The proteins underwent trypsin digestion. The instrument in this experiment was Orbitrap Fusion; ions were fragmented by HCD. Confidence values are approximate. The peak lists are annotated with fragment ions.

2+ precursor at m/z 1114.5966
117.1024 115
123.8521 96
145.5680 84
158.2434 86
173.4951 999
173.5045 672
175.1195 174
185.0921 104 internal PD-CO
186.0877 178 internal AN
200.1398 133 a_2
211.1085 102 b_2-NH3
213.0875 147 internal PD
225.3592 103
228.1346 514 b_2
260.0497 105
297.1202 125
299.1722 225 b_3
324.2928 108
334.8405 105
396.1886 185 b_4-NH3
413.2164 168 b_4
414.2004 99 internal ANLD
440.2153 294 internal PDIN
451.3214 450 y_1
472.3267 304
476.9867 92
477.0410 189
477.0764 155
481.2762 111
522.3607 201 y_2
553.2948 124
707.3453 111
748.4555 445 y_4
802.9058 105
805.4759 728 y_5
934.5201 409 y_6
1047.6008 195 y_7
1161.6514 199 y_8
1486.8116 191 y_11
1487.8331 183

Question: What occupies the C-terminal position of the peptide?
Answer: Lysine, written K.

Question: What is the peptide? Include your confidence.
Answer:
- VQANLDTPDINIEGPEAK(+304.21) (confident)